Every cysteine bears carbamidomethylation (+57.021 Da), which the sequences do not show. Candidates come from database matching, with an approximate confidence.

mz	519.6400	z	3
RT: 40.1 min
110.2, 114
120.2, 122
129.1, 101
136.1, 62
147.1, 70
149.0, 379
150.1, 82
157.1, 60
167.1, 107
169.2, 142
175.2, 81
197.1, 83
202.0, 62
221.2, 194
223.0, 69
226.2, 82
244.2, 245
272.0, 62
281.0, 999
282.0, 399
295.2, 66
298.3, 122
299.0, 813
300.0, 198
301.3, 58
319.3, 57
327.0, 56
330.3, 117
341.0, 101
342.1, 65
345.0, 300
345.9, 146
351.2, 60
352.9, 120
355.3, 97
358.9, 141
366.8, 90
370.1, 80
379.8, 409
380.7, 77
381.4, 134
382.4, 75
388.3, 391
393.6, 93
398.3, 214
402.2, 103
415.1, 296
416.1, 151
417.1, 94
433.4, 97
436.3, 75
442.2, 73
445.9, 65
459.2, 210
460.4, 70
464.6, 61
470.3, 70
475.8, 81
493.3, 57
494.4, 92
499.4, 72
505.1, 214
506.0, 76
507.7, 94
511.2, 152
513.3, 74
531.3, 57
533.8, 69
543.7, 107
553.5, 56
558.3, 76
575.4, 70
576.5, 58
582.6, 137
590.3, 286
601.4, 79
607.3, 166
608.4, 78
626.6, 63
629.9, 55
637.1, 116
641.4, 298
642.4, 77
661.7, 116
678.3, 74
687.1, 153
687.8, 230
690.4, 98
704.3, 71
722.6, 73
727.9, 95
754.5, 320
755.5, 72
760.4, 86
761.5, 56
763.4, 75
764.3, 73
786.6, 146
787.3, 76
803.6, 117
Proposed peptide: (+43.01)-IGAHGKPVIFLHPK, probability 60% / IGAHGK(+43.01)PVIFLHPK, probability 25%
Protein: methylmalonyl-CoA epimerase (epm, Q84FV9) | Protein positions: 109-122 | Measured neutral mass: 1555.898 Da
Matched peaks, assuming the first: 110.2 immonium H, 120.2 immonium F, 129.1 a(1) or y(1)-18, 147.1 y(1), 157.1 b(1), 226.2 y(2)-18, 244.2 y(2), 352.9 b(7)(2+), 381.4 y(3), 475.8 y(8)(2+), 494.4 y(4), 590.3 b(6)-17, 607.3 b(6), 608.4 b(6) 13C, 637.1 y(11)(2+), 641.4 y(5), 642.4 y(5) 13C, 704.3 b(7), 754.5 y(6), 755.5 y(6) 13C, 803.6 b(8)

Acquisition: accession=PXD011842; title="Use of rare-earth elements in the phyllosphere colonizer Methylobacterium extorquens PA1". Sample source (organism): Methylorubrum extorquens PA1. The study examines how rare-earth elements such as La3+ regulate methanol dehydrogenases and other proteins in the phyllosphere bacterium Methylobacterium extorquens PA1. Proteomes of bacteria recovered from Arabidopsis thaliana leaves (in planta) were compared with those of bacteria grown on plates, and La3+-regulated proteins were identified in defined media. Sample details: strain: PA1; material: bacterial cells. The protease here was trypsin. The measurements used Orbitrap Fusion as the mass spectrometer and HCD for fragmentation. Fragment m/z values are accurate only to about 0.5.